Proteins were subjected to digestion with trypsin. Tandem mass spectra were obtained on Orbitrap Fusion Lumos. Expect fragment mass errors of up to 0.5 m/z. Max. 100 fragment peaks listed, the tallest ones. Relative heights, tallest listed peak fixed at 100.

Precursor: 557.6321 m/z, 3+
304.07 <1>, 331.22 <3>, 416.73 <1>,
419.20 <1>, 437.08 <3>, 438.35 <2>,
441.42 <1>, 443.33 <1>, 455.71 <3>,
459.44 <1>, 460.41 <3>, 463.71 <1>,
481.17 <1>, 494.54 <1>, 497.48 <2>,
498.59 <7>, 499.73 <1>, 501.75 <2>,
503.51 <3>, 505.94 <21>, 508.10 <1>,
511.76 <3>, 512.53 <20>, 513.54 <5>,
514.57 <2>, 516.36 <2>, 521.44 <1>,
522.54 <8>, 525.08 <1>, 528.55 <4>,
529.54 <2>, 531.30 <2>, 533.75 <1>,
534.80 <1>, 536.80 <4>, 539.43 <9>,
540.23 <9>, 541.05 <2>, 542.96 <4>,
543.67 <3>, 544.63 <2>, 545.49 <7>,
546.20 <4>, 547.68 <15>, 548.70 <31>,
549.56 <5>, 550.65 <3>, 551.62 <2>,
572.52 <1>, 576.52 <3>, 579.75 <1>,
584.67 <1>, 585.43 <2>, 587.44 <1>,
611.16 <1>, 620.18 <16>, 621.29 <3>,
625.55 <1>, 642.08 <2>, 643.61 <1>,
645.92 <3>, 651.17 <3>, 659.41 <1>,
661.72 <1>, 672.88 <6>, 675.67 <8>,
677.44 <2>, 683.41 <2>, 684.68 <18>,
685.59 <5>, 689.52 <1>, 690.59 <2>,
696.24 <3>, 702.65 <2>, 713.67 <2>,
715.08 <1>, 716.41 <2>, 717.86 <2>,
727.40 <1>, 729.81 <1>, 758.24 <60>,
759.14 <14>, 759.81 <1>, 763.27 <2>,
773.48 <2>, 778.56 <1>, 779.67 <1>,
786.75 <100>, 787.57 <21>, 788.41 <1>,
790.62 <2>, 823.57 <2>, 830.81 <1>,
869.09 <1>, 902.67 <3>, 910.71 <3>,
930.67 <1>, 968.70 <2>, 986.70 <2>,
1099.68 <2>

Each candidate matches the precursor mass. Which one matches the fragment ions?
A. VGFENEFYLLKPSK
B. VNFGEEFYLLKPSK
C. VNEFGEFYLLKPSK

Option: A; peptide: VGFENEFYLLKPSK.

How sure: very strong
Assigned peaks: {"331.22": "y3", "498.59": "y8++", "620.18": "y10++", "684.68": "y11++", "758.24": "y12++", "505.94": "y12+++", "786.75": "y13++", "675.67": "y11-H2O++ or y11-NH3++"}